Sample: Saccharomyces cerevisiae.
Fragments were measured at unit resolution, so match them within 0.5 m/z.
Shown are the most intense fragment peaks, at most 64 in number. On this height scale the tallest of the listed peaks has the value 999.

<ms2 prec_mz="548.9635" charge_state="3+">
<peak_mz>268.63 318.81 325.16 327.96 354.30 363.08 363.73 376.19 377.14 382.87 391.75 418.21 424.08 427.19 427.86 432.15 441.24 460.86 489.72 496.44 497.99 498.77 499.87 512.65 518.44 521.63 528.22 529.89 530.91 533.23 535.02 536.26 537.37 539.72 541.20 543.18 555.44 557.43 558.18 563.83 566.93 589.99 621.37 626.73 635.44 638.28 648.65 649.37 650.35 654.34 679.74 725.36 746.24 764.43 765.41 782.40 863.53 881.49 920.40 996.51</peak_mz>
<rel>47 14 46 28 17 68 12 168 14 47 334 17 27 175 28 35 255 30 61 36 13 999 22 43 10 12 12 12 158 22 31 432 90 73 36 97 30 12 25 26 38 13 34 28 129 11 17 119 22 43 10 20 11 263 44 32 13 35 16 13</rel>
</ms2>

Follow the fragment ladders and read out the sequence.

In neutral form, the 3+ precursor at m/z 548.9635 has a mass of 1643.869 Da.

Reading the y ions from the C-terminus, with water plus a proton (19.018) as the start:
y1 376.19: +357.17 = K(+229.16)
y2 536.26: +160.07 = C(+57.02)
y3 649.37: +113.11 = L/I
y4 764.43: +115.06 = D
From the final y ion to the full peptide (MH+): 880.45 = an unresolved gap

The b ions, taken from the N-terminus, build up from a proton (1.007):
b? 654.34: +653.33 = an unresolved gap
b? 725.36: +71.02 = A
b? 782.40: +57.04 = G
b? 881.49: +99.09 = V
b? 996.51: +115.02 = D
Delta (MH+ - H2O - last b): 630.36 = an unresolved gap

Result: {653.33}AGVDLC[+57.0215]K[+229.1629], incomplete where a mass is shown. Leu and Ile weigh the same, so both are written L.

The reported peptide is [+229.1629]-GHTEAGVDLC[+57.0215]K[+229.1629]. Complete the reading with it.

[+229.1629]-GHTE weighs 653.334, for the gap of 653.33.
Its calculated mass is 1643.871 Da, and the precursor gives 1643.869.

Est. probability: 0.99
Fragment annotation: {"y1": 376.19, "y2": 536.26, "y2 2+": 268.63, "y3": 649.37, "y3 2+": 325.16, "y4": 764.43, "y6 2+": 460.86, "y7 2+": 496.44, "b4": 654.34, "b5": 725.36, "b6": 782.40, "b6 2+": 391.75, "b7": 881.49, "b7 2+": 441.24, "b8": 996.51, "b8 2+": 498.77, "b9 2+": 555.44, "b10 2+": 635.44, "b8-H2O 2+": 489.72, "precursor-H2O 3+": 543.18, "y1 13C": 377.14, "y2 13C": 537.37, "y3 13C": 650.35, "y4 13C": 765.41}